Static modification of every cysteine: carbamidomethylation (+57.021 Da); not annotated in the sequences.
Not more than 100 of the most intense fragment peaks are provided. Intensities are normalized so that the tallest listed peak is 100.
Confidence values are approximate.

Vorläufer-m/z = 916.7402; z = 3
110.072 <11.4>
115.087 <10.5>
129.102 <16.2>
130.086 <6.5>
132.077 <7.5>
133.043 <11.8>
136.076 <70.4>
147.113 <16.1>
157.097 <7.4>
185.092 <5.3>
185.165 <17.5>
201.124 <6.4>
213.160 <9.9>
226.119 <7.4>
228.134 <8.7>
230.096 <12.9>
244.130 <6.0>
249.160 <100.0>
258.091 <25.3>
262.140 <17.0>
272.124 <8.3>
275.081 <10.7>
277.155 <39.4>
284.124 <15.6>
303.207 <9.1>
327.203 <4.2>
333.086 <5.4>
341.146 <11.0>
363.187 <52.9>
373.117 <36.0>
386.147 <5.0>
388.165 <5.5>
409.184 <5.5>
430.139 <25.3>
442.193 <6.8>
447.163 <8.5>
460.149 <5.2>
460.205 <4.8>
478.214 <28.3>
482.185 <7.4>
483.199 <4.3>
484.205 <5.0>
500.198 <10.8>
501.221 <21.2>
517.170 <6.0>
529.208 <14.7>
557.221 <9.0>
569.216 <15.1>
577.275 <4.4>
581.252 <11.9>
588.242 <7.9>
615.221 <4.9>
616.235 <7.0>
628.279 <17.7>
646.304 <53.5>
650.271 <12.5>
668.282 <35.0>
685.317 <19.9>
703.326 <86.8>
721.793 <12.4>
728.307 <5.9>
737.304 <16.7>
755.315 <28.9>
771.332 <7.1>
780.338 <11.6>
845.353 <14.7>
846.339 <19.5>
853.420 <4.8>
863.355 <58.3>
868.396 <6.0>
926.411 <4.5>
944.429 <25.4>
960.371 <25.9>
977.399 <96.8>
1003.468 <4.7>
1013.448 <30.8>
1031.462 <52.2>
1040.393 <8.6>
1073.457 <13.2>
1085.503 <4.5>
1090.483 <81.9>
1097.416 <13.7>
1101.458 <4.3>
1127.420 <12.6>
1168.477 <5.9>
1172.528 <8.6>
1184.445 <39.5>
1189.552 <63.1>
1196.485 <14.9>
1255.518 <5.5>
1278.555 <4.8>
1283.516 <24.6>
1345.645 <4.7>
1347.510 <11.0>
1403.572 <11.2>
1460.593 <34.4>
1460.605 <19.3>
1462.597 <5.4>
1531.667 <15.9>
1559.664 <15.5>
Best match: YISPSHCVSPCDGVVLNCGPADTDK, 99%
Modifications: only the fixed ones
Calculated mass: 2747.1989 Da
Mass error: -0.1 ppm
Bonds covered: 16 of 24
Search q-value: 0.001
Residues whose order the peaks leave open: Y1-I2, S3-C7, P10-D12, P20-A21
Interpreted peaks: 249.160 = a2, 977.399 = y9, 703.326 = y7, 1090.483 = y10, 136.076 = imm(Y), 1189.552 = y11, 863.355 = y8, 646.304 = y6, 363.187 = y3, 1031.462 = b9, 277.155 = b2, 373.117 = int. PCD, 668.282 = int. PSHCVS, 1460.593 = b13, 1013.448 = b9-18, 478.214 = y4, 960.371 = y9-17, 944.429 = b8, 258.091 = int. PC, 430.139 = int. PCDG, 628.279 = int. PCDGVV, 185.165 = int. VL-28, 262.140 = y2, 129.102 = y1-18, 147.113 = y1, 1531.667 = a14, 284.124 = int. PAD, 1559.664 = b14, 529.208 = int. PCDGV, 845.353 = b7, 1073.457 = y10-17, 230.096 = int. PC-28, 721.793 = b13-18^2, 581.252 = int. PSHCV, 133.043 = imm(C(cam)), 780.338 = b14^2, 110.072 = imm(H), 1403.572 = b12, 341.146 = int. GPAD, 500.198 = int. PADTD, 275.081 = int. NC, 213.160 = int. VL, 228.134 = int. LN, 1172.528 = y11-17, 272.124 = int. SPS, 157.097 = int. GV, 226.119 = int. GPA, 482.185 = int. PSHC, 771.332 = b14-18^2, 130.086 = y1-17, 201.124 = int. IS, 244.130 = y2-18, 409.184 = int. SPSH, 388.165 = int. LNC, 333.086 = int. CDG, 185.092 = int. SP, 460.149 = int. SPCD, 386.147 = int. CGPA, 460.205 = y4-18, 1003.468 = a9, 1345.645 = y13, 926.411 = b8-18, 327.203 = int. VLN

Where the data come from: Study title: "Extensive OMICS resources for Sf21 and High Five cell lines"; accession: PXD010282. Species listed for the study: Spodoptera frugiperda and Trichoplusia ni. The sample: strain: Sf21; material: cells; extract: tryptic peptides, high pH reversed-phase prefractionated; method: MaxQuant Andromeda peak list, HCD FTMS. Cleavage enzyme: trypsin. These are deconvoluted peaks, so an ion of higher charge, the precursor included, can appear at its 1+ m/z.